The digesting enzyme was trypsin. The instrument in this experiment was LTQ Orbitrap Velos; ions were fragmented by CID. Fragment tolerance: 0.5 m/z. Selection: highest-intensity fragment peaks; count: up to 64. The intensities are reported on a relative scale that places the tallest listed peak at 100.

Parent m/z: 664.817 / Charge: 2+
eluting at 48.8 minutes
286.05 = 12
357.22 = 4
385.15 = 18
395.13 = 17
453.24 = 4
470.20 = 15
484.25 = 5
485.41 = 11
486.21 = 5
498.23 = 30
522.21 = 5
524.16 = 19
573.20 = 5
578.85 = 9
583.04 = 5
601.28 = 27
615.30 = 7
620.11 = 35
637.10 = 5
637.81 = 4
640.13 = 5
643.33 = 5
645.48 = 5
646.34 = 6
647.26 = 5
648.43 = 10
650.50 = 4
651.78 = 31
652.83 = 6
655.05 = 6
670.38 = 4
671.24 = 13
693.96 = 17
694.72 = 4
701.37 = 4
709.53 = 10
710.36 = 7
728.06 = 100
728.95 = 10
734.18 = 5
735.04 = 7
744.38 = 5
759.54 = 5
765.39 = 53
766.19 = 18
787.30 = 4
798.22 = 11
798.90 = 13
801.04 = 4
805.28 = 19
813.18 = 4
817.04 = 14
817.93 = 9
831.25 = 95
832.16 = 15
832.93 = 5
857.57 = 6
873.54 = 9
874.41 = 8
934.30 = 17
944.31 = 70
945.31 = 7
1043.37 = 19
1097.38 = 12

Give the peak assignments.
m/z 395.13: y3
m/z 524.16: y4
m/z 671.24: y5
m/z 728.06: y6
m/z 831.25: y7
m/z 944.31: y8
m/z 1043.37: y9
m/z 522.21: y9^2
m/z 578.85: y10^2
m/z 286.05: b3
m/z 385.15: b4
m/z 498.23: b5
m/z 601.28: b6
m/z 805.28: b8
m/z 934.30: b9
m/z 1097.38: b10
m/z 813.18: y7-H2O
m/z 640.13: b7-H2O
m/z 787.30: b8-H2O
m/z 357.22: a4
m/z 470.20: a5
m/z 573.20: a6
m/z 728.95: y6 isotope
m/z 832.16: y7 isotope
m/z 945.31: y8 isotope

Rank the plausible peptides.
GDIVLCGFEYGR
Confidence: confident, 99%
Alternatives: none found

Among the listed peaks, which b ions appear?
b3, b4, b5, b6, b8, b9 and b10.

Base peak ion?
The peak at m/z 728.06 belongs to y6, i.e. the last 6 residues (GFEYGR), charge 1+.

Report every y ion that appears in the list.
y3, y4, y5, y6, y7, y8, y9 and y10.